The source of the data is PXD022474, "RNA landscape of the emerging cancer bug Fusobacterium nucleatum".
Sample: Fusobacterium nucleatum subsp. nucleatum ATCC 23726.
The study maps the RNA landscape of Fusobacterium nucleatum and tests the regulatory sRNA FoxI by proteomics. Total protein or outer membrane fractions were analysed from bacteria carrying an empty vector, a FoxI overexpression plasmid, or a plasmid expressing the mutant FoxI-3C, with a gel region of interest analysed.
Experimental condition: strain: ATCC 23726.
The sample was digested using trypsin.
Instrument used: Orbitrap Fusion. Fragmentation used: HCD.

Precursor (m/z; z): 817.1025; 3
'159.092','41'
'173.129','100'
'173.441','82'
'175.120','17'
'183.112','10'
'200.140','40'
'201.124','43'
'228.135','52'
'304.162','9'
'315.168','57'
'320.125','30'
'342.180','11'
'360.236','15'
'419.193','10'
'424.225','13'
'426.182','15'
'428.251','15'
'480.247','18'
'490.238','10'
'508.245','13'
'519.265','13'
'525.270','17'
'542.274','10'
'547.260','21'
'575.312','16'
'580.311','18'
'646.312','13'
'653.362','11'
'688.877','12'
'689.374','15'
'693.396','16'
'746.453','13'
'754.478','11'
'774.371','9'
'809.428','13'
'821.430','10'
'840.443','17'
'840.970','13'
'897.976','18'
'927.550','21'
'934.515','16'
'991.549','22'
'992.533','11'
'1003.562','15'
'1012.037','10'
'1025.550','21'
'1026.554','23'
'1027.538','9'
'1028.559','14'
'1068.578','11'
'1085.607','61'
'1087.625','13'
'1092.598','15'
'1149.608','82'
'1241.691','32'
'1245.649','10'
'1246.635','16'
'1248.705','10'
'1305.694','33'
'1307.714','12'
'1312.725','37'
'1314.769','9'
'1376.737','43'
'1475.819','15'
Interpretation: SLNLNIDGFVAGVGTGGTVM(+15.99)GIGKR
Confidence in the match: confident, 99%
Runners-up: nothing close
Modified residues: oxidation on M20
Molecular formula: C105H177N31O34S
Precursor mass error: +2.5 ppm
Protein match: Pyridoxal-phosphate dependent protein (srpG2, D5RAF5)
Organism: Fusobacterium nucleatum
Neutral mass: 2448.286 Da
Labelled peaks: y1+ (175.12), y3+ (360.24), y9+ (934.52), y10+ (991.55), y11+ (1092.60), y12+ (1149.61), y12++ (575.31), y14+ (1305.69), y14++ (653.36), y15+ (1376.74), y15++ (688.88), y16+ (1475.82), y18++ (840.44), y19++ (897.98), b2+ (201.12), b3+ (315.17), b4+ (428.25), y12-CH4SO+ (1085.61), b2-H2O+ (183.11), b5-NH3+ (525.27), b8-H2O+ (809.43), a2+ (173.13), int LN-CO (200.14), int LN (228.14), int DGF (320.13), int NLN (342.18), int DGFV (419.19), y15++ iso1 (689.37)